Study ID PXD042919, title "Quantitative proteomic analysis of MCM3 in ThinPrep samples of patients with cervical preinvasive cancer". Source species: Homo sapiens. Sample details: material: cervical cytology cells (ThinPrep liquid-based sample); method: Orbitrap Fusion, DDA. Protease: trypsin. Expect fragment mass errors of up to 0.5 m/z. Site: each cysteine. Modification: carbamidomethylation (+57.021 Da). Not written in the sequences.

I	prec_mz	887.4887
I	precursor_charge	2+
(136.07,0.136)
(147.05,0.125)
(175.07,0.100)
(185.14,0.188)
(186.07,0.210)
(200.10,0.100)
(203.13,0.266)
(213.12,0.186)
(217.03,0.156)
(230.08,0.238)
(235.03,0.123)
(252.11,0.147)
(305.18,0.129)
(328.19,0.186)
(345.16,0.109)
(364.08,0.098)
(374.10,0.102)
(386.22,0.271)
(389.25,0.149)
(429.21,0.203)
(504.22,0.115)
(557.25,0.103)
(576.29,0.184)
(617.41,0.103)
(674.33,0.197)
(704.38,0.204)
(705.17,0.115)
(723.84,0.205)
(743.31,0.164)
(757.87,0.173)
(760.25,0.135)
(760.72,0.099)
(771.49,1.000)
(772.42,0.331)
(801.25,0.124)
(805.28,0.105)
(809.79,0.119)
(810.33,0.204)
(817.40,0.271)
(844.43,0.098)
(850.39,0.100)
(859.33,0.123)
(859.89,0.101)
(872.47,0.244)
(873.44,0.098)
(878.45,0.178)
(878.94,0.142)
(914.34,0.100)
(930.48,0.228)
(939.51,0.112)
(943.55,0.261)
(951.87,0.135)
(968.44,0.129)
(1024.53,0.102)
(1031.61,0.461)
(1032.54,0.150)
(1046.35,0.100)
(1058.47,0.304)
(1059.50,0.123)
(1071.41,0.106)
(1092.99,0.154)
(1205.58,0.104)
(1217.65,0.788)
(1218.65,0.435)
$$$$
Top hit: VLDTKWTLLQE(me)QGTK
Estimated confidence: 0.90
Monoisotopic mass: 1772.9672 Da; Precursor mass error: -2.5 ppm; Matched intensity: 36%; Backbone bonds with an ion: 11 of 14; Residues the ladder does not order: V1-L2, E11-Q12, G13-T14
Fragment assignments:
y1	147.05
a2	185.14
b2	213.12
y3	305.18
b3	328.19
b4	429.21
b5	557.25
y5	576.29
y6	704.38
b6	743.31
y7	817.40
b7	844.43
parent-H2O++	878.45
y8	930.48
b8-H2O	939.51
y9	1031.61
y9 isotope	1032.54
y10	1217.65
y10 isotope	1218.65